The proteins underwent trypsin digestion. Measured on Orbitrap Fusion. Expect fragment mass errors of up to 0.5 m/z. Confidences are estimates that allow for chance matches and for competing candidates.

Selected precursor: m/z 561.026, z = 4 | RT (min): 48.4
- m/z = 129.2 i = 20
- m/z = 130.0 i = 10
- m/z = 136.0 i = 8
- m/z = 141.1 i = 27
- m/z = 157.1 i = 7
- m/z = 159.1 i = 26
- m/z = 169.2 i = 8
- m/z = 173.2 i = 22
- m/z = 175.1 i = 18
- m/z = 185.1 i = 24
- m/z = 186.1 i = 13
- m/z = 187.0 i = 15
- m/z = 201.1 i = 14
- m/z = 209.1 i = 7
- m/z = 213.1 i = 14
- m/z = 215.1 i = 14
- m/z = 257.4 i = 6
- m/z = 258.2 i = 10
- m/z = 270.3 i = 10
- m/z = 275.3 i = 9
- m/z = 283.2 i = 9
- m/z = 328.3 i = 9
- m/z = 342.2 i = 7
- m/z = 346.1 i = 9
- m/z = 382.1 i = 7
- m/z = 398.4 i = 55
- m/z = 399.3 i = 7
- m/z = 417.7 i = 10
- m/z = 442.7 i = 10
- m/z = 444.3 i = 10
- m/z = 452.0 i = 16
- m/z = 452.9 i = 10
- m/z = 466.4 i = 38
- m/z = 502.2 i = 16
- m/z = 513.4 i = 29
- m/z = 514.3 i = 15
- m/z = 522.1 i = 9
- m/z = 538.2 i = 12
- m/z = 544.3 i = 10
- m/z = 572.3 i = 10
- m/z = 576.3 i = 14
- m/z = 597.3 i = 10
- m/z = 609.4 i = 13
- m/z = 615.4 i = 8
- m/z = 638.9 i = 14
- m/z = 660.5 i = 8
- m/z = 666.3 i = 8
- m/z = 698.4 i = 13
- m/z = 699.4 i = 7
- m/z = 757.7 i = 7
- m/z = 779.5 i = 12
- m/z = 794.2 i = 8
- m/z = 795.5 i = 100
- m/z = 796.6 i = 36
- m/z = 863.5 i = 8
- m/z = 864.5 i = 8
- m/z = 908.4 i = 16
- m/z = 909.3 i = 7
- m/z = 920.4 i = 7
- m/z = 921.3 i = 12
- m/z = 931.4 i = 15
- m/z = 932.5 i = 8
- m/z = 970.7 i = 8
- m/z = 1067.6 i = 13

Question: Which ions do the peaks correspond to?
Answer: 175.1: y1; 513.4: y4; 257.4: y4++; 698.4: y6; 795.5: y7; 864.5: y14++; 970.7: y16++; 187.0: b2; 157.1: y1-H2O; 169.2: b2-H2O; 398.4: y7++ or y3-H2O; 609.4: y15+++ or b16+++; 159.1: immonium W; 699.4: y6 isotope; 796.6: y7 isotope

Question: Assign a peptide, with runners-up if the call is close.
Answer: ADDDPPHWFEHVPGKPQIR, 99%